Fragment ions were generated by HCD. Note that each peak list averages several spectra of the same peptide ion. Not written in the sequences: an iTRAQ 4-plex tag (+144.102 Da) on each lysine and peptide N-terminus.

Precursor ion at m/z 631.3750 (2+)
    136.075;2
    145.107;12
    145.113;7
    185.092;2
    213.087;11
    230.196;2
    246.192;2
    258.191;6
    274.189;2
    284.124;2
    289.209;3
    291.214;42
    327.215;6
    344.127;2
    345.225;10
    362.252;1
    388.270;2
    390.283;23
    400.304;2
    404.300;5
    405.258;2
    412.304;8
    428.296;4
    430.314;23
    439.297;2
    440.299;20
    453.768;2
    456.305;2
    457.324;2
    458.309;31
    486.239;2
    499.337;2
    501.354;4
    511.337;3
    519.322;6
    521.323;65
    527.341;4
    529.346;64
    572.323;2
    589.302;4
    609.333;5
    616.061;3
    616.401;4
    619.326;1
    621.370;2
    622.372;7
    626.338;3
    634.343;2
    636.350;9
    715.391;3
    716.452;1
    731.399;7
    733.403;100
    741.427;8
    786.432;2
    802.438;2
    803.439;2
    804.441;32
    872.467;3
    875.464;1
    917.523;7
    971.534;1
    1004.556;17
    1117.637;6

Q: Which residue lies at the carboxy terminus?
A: K = lysine.

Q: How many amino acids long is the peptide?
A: 9 residues in total.

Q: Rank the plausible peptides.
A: LSLAPDMVK
Estimated confidence: 99%

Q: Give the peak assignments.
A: y1 +K = 291.214; y2 +V = 390.283; y3 +M = 521.323; y4 +D = 636.350; y5 +P = 733.403; y6 +A = 804.441; y7 +L = 917.523; y8 +S = 1004.556; b1 +L = 258.191; b2 +S = 345.225; b3 +L = 458.309; b4 +A = 529.346; b6 +PD = 741.427; b7 +M = 872.467; b8 +V = 971.534; y1-NH3 = 274.189; y4-NH3 = 619.326; y5-H2O = 715.391; y6-H2O = 786.432; b2-H2O = 327.215; b3-H2O = 440.299; b4-H2O = 511.337; a1 = 230.196; a3 = 430.314; a4 = 501.354; p-H2O 2+ = 622.372; internal-PD-CO = 185.092; internal-PD = 213.087; internal-APD = 284.124; internal-PDM = 344.127; whole tag = 145.107

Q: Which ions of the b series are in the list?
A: b1, b2, b3, b4, b6, b7 and b8.

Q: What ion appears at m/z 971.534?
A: m/z 971.534 is labelled b8, which refers to the first 8 residues (LSLAPDMV), charge 1+.

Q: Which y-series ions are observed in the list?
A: y1, y2, y3, y4, y5, y6, y7 and y8.